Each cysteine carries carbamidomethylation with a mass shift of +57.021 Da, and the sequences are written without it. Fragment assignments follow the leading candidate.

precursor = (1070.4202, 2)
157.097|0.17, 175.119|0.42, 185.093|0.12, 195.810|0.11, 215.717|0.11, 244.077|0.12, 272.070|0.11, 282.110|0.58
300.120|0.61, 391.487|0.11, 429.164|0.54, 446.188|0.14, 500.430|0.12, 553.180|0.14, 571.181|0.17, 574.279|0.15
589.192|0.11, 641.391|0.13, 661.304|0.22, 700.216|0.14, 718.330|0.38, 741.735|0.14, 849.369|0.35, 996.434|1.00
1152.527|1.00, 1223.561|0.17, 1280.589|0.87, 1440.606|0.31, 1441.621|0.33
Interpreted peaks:
157.10: internal-GV
175.12: y1
185.09: internal-PS
244.08: a2
272.07: b2
282.11: internal-PSD-H2O
300.12: internal-PSD
429.16: internal-PSDE
571.18: b5
574.28: y4
589.19: internal-PSDEC
661.30: y5
700.22: b6
718.33: y6
849.37: y7
996.43: y8
1152.53: y10
1223.56: y11
1280.59: y12
1440.61: y13
1441.62: y13+i
Sequence: [-18.0106]-ECPSDECGAGVFMGSHFDR
Match probability: 0.70
Neutral mass: 2138.826 Da

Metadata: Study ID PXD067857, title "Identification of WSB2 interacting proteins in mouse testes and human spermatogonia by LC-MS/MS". Species listed for the study: Homo sapiens and Mus musculus. Sample conditions: material: testis lysate; treatment: anti-WSB2 pull-down. Enzyme used for proteolysis: trypsin. Mass spectrometer used: Orbitrap Fusion Lumos. Charge deconvolution was applied to those fragments whose charge was readable.